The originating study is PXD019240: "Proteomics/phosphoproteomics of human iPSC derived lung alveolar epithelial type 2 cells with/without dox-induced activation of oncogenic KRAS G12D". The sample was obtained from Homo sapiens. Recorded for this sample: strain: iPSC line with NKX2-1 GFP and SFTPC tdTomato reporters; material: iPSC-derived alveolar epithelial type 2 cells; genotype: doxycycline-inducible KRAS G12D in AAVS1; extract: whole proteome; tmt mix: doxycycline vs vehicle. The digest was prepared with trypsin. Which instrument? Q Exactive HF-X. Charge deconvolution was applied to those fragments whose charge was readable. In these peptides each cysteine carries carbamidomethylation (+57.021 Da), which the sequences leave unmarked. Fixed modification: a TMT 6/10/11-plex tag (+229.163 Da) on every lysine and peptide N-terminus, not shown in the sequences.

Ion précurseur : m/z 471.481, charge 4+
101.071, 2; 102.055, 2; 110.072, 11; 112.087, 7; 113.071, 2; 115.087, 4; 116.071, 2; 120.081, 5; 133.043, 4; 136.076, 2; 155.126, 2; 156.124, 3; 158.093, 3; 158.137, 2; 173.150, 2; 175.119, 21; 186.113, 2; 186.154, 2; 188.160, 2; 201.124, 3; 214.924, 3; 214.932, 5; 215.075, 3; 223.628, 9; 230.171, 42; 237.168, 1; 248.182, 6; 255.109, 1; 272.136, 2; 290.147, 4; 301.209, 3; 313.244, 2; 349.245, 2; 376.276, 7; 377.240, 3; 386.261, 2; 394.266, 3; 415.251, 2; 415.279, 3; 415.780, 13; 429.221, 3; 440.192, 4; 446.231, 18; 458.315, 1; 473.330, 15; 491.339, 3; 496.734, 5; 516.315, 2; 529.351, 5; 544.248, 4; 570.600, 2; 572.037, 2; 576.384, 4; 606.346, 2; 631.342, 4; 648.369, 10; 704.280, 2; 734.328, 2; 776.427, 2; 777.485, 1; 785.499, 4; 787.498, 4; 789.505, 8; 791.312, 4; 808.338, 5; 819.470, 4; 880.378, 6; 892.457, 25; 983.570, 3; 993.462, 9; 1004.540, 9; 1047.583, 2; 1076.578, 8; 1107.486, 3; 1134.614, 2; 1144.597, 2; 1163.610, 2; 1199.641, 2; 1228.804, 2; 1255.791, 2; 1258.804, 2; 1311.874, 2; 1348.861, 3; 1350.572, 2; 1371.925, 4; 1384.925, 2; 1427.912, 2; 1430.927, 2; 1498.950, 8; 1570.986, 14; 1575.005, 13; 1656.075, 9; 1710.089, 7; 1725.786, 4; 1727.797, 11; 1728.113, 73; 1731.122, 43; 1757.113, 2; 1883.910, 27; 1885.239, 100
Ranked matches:
1) FRDQDLASCDRDR, confident, 99%
Modified residues: only the fixed ones
Formula: C73[13C]4H124N25[15N]O27S
Calculated mass: 1881.8954 Da
Share of listed intensity explained: 26%
Bonds covered: 10 of 12
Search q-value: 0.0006
Order taken from the database: S8-D10
Peak assignments:
101.071	imm(Q)
112.087	imm(R-NH3)
120.081	imm(F)
133.043	imm(C(cam))
158.093	y1-NH3
175.119	y1
223.628	y3++
230.171	whole tag
272.136	y2-H2O
290.147	y2
349.245	a1
377.240	b1
429.221	y3-NH3
440.192	y7++
446.231	b5++
496.734	y8++
516.315	b2-NH3
544.248	y4-NH3
631.342	b3-NH3
648.369	b3
704.280	y5-NH3
776.427	b4
791.312	y6-NH3
808.338	y6
1004.540	b6
1107.486	y9
1144.597	b8-H2O
1350.572	y11